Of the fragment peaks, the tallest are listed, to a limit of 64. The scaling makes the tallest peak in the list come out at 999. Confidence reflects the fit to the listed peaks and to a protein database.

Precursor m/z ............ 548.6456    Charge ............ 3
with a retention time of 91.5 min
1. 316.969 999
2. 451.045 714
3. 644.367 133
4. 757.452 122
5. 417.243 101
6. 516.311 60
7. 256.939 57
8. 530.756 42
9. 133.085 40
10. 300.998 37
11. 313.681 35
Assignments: 417.24 -> y3 +IER; 516.31 -> y4 +V; 644.37 -> y5 +Q; 757.45 -> y6 +I; 313.68 -> y5-H2O 2+
Best candidate: TSTIEEIIIQVIER
Chance of being right: 90%
Close rivals: none in contention
PTMs: none
Theoretical neutral mass: 1642.9142 Da
Mass error: +0.5 ppm
Matched intensity: 19%
Bond coverage: 4 of 13
From protein: Putative ATP-dependent RNA helicase ECM32 (ECM32, P32644)
Protein's organism: Saccharomyces cerevisiae
Measured neutral mass: 1642.915 Da

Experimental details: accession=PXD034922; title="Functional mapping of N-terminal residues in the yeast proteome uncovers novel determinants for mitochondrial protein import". Species sampled: Saccharomyces cerevisiae. Sample conditions: strain: BY4741; material: cells; genotype: ARD1-protein A tagged; treatment: bait Ard1p (NatA); extract: IgG affinity purification of translating ribosomes (sel-TRAP). The proteins were cleaved with trypsin. Instrument: Q Exactive; fragmentation: HCD.